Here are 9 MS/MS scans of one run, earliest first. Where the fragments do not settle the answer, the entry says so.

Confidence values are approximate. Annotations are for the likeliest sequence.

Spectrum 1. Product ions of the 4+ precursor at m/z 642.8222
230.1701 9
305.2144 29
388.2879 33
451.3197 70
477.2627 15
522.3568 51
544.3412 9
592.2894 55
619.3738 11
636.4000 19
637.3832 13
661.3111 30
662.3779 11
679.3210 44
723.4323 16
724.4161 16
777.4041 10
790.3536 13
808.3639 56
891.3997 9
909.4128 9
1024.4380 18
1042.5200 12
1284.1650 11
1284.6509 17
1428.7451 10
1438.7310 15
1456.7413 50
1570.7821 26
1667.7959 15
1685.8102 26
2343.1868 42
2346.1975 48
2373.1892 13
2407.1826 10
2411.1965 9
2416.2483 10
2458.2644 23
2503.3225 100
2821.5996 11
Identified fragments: y1 (451.3197), y2 (522.3568), y3 (636.4000), y4 (723.4323), b2 (477.2627), b3 (592.2894), b4 (679.3210), b5 (808.3639), b6 (909.4128), b7 (1024.4380), b8 (1456.7413), b9 (1570.7821), b10 (1685.8102), y3-NH3 (619.3738), b4-H2O (661.3111), b5-H2O (790.3536), b6-H2O (891.3997), b8-H2O (1438.7310), b10-H2O (1667.7959), a8 (1428.7451), internal DK[+304.2071]N (662.3779), internal DK[+304.2071]NN[+0.9840] (777.4041), cleaved tag (305.2144)
Top candidate: [+304.2071]-GDDSETDK[+304.2071]NN[+0.9840]C[+57.0215]SNAK[+304.2071]
Assignment confidence: 0.65
Close rivals: [+304.2071]-GDDSETDK[+304.2071]NNC[+57.0215]SN[+0.9840]AK[+304.2071] (0.20); [+304.2071]-GDDSETDK[+304.2071]N[+0.9840]NC[+57.0215]SNAK[+304.2071] (0.15)
These differ only in where the modification sits.
Organism: Rattus norvegicus

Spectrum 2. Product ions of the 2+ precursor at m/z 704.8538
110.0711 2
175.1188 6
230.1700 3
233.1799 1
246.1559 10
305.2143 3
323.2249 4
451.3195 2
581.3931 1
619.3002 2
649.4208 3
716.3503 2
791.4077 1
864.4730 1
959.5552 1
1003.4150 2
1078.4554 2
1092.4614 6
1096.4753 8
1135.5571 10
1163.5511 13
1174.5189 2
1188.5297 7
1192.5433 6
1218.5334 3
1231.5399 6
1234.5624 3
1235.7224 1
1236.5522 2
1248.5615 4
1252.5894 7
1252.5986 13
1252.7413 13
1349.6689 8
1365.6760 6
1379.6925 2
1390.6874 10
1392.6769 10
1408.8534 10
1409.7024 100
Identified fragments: y1 (175.1188), y2 (246.1559), b2 (619.3002), b8 (1163.5511), a8 (1135.5571), cleaved tag (305.2143)
Top candidate: [+304.2071]-YETSGIGEAR, carrying a sodium ion in place of a proton (+21.982 Da) at an undetermined site
Assignment confidence: 0.40
Close rivals: none of these (0.60)

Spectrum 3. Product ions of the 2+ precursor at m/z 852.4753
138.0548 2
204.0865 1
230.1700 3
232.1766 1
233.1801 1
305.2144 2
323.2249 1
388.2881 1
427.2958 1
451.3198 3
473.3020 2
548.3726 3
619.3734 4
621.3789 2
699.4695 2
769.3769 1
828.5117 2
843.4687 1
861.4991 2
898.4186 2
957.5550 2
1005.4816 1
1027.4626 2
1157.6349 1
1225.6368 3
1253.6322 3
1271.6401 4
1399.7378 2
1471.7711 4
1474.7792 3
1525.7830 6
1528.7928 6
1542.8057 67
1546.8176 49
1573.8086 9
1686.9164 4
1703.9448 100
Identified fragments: y1 (451.3198), y4 (828.5117), y5 (957.5550), y7 (1157.6349), b6 (1027.4626), b8 (1253.6322), a8 (1225.6368), p-H2O^2+ (843.4687), p (1703.9448), cleaved tag (305.2144)
Top candidate: [+304.2071]-NQAEEELIK[+304.2071] and a sodium ion in place of a proton (+21.982 Da), position not fixed by the fragments
Assignment confidence: 0.40
Close rivals: none of these (0.60)

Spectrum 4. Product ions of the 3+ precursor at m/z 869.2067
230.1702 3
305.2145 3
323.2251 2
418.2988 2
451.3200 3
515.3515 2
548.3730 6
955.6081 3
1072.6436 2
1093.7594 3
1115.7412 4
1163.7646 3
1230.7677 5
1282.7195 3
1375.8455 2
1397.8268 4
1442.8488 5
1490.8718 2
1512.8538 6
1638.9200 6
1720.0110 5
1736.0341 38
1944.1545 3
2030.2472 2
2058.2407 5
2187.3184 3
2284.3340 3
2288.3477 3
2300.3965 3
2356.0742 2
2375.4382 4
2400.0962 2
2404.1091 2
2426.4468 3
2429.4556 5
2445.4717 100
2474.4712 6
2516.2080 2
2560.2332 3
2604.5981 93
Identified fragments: y1 (451.3200), y2 (548.3730), y4 (1093.7594), y5 (1230.7677), y7 (1442.8488), b1 (418.2988), b5 (1163.7646), b7 (1375.8455), b8 (1512.8538), b10 (2058.2407), a10 (2030.2472), cleaved tag (305.2145)
Top candidate: [+304.2071]-LAIK[+304.2071]EPDDK[+304.2071]IPK[+304.2071] with a sodium ion in place of a proton (+21.982 Da) (unlocalised)
Assignment confidence: 0.40
Close rivals: none of these (0.60)

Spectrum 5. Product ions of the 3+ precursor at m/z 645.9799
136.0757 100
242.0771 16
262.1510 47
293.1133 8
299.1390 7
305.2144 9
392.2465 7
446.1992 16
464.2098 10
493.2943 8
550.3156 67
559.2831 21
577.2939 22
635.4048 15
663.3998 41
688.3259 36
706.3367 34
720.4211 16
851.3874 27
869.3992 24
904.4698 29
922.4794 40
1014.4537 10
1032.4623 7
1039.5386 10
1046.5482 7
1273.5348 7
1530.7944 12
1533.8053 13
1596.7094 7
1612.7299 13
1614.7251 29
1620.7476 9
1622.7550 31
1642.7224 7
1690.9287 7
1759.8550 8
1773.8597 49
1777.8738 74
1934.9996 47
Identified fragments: nothing assigned
Top candidate: no peptide assigned

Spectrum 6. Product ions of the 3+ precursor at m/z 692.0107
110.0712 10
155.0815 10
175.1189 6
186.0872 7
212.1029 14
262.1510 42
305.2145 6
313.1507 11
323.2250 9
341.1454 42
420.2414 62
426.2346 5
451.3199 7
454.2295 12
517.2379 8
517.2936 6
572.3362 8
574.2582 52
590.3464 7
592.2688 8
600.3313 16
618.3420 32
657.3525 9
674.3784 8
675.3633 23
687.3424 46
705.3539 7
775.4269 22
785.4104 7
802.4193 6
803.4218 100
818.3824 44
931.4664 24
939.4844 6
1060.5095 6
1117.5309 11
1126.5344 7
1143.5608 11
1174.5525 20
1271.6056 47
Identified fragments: nothing assigned
Top candidate: unidentified

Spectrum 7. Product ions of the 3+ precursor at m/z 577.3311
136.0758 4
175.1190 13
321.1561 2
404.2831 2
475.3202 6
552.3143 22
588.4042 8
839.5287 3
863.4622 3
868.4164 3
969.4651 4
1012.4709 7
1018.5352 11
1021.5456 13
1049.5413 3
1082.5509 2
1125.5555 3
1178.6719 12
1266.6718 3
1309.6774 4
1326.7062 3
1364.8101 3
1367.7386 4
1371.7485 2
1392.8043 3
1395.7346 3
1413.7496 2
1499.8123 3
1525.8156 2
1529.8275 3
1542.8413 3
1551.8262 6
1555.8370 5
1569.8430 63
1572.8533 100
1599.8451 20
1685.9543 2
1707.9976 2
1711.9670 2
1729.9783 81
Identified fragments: y1 (175.1190), y4 (552.3143), y12 (1326.7062), b1 (404.2831), b2 (475.3202), b3 (588.4042), b9 (1178.6719), b11 (1392.8043), y2-NH3 (321.1561), y7-NH3 (868.4164), y9-NH3 (1012.4709), y10-NH3 (1125.5555), y12-NH3 (1309.6774), a11 (1364.8101), p (1729.9783), immonium Y (136.0758)
Top candidate: [+304.2071]-VALIGSPVDLTYR, carrying a sodium ion in place of a proton (+21.982 Da) at an undetermined site
Assignment confidence: 0.90
Organism: Rattus norvegicus

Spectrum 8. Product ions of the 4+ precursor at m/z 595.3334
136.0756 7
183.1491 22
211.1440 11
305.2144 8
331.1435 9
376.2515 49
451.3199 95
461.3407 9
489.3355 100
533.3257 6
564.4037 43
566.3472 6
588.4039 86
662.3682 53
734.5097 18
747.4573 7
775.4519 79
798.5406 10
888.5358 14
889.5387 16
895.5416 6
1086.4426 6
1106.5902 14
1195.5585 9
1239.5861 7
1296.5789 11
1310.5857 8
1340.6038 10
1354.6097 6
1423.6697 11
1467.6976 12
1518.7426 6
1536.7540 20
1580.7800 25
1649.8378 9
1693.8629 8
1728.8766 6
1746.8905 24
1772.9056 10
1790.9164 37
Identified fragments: y1 (451.3199), y2 (566.3472), y9 (1354.6097), y10 (1467.6976), y11 (1580.7800), y12 (1693.8629), y13 (1790.9164), b1 (376.2515), b2 (489.3355), b3 (588.4039), b5 (798.5406), y13-H2O (1772.9056), a2 (461.3407), internal PI-CO (183.1491), internal PI (211.1440), immonium Y (136.0756), cleaved tag (305.2144)
Top candidate: [+304.2071]-AIVPILLDANVSTYDK[+304.2071] plus a calcium ion in place of two protons (+37.947 Da), site not determined
Assignment confidence: 0.90
Organism: Rattus norvegicus

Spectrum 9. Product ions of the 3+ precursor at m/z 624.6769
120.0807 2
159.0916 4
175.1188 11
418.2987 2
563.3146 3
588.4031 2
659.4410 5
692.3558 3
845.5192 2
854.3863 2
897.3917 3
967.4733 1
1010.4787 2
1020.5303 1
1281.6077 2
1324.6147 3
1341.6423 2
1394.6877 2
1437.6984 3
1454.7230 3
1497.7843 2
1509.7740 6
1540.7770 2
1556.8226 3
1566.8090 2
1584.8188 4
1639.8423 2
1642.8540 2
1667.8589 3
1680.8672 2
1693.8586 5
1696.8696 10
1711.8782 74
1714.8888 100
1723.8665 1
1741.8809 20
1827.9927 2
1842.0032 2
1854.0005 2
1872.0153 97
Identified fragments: y1 (175.1188), y5 (563.3146), y6 (692.3558), y12 (1341.6423), y13 (1454.7230), b1 (418.2987), b3 (588.4031), b4 (659.4410), b5 (845.5192), b11 (1497.7843), b12 (1584.8188), y8-NH3 (897.3917), y9-NH3 (1010.4787), y12-NH3 (1324.6147), y13-NH3 (1437.6984), b12-H2O (1566.8090), a12 (1556.8226), p (1872.0153), immonium W (159.0916)
Top candidate: [+304.2071]-ILGAWLAEETSSLR and a sodium ion in place of a proton (+21.982 Da), position not fixed by the fragments
Assignment confidence: 0.40
Close rivals: none of these (0.60)

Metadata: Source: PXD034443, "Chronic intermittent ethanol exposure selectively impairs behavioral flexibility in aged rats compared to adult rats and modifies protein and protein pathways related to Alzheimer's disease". This one is from Rattus norvegicus. Sample details: material: hippocampus; time: aged (70 weeks old at start); tmt mix: ethanol gavage and water gavage rats; fraction: 14. enzyme=trypsin. Mass spectrometer: Q Exactive HF.